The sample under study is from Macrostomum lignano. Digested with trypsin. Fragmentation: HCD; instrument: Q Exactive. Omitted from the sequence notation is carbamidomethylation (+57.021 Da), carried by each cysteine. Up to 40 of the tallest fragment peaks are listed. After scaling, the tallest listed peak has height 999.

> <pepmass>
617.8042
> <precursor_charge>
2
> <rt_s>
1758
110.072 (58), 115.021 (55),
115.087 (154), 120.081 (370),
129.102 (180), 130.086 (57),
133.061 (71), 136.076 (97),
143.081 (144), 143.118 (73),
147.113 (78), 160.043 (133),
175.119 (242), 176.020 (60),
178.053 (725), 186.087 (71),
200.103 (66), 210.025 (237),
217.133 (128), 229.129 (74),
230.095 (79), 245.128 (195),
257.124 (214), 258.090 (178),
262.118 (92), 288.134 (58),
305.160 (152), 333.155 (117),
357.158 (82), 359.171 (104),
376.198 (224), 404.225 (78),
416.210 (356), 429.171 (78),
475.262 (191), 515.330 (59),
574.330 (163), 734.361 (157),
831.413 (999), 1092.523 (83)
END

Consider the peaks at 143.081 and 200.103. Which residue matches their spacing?
Gap 57.022: glycine (G), residue mass 57.021.

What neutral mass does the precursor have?
1233.594 Da, the result of (m/z minus 1.00728) times 2.

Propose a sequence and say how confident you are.
- AAGGFPCVAATGR 0.99

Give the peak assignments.
ion	m/z
y8+	831.413
immonium F	120.081
y8++	416.210
y1+	175.119
b4+	257.124
FP internal	245.128
y5+	475.262
PC internal	258.090
y6+	574.330
y7+	734.361
a2+	115.087
b2+	143.081
FP-CO internal	217.133
AGGF internal	333.155
y7-NH3++	359.171
GGF internal	262.118
y11+	1092.523
PCV internal	357.158
PC-CO internal	230.095
y4+	404.225
a4+	229.129
AGG internal	186.087
b3+	200.103